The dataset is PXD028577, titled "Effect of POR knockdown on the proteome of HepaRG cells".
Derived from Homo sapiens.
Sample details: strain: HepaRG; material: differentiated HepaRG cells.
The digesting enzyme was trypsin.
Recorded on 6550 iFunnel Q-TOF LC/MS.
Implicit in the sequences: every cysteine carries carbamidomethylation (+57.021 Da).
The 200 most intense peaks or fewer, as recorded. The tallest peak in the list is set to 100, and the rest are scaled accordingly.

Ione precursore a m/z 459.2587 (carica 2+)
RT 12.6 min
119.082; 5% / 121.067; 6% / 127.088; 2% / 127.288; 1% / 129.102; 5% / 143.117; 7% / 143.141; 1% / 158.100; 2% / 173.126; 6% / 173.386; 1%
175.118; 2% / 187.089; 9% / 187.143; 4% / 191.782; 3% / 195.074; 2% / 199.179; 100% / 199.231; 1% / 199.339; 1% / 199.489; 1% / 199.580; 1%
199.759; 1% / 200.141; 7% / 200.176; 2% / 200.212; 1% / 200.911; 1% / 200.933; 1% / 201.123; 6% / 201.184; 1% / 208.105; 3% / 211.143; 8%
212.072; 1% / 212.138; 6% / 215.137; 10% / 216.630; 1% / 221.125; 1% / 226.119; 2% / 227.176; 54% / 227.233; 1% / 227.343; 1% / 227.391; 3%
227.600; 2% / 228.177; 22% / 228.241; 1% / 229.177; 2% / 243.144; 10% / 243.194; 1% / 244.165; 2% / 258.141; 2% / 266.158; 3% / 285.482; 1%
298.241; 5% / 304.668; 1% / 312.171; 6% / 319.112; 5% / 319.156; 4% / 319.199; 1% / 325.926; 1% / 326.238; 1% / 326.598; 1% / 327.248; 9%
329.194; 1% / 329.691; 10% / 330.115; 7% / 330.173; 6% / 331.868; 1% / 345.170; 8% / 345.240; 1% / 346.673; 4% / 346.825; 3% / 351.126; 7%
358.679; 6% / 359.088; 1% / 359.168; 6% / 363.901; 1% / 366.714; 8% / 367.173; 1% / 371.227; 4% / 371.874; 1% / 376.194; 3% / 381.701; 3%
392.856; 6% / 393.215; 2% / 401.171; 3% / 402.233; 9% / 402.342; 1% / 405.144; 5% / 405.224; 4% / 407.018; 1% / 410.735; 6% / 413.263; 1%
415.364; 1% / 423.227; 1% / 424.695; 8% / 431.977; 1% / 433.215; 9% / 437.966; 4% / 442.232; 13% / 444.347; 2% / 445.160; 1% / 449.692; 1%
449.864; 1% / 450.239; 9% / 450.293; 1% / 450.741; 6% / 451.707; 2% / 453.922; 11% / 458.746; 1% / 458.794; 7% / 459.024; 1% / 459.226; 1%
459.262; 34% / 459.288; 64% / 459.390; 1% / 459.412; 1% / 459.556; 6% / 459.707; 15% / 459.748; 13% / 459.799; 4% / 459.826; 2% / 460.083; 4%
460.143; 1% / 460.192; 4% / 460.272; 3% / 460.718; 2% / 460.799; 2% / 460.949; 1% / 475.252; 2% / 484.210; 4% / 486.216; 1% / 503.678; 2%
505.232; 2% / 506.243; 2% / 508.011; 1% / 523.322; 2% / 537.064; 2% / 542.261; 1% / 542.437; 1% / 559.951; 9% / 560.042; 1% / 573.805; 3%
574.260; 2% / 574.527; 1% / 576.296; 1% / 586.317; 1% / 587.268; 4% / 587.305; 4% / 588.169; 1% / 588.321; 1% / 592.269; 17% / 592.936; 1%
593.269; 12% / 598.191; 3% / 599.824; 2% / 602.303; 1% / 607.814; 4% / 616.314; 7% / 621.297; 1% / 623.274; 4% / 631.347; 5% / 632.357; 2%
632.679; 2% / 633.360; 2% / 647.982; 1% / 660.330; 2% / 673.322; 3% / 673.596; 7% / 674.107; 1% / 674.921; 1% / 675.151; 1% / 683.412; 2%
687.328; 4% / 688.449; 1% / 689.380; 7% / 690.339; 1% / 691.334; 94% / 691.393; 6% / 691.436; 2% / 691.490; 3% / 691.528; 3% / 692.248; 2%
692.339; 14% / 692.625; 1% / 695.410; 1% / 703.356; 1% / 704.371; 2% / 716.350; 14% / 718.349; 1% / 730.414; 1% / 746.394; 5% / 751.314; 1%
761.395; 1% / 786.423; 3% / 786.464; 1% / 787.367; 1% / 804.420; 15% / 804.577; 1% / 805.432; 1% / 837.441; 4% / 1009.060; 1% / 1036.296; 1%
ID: LIVSENSR
Chance of being right: 90%
Alternatives: n/a
Formula: C38H68N12O14 | Mass error: +5.5 ppm | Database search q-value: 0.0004 | Protein's organism: Homo sapiens | Residues the ladder does not order: N6-S7
Ions assigned: y1 at 175.118, y3 at 376.194, y4 at 505.232, y5 at 592.269, y6 at 691.334, y7 at 804.420, b2 at 227.176, y3-NH3 at 359.168, y5-H2O at 574.260, y6-H2O at 673.322, a2 at 199.179, y5+i at 593.269